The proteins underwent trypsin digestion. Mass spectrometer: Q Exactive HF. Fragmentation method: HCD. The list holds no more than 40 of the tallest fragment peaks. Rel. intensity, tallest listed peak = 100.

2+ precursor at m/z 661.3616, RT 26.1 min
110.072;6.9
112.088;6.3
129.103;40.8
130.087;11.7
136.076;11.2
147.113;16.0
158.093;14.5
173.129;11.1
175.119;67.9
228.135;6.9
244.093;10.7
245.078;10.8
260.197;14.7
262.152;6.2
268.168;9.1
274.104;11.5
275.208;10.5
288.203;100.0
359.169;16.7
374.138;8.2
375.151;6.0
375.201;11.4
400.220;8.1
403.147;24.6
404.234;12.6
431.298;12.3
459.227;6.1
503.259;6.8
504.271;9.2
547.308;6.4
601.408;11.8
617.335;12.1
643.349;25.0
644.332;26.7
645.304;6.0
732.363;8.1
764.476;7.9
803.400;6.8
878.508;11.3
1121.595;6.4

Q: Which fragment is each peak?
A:
ion	m/z
y1	147.113
y2	275.208
y4	431.298
y6	601.408
y7	764.476
y8	878.508
y10	1121.595
y1-18	129.103
y1-17	130.087
a2	173.129
immonium Y	136.076

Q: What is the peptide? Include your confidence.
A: LSNENYGIGVKK [0.99]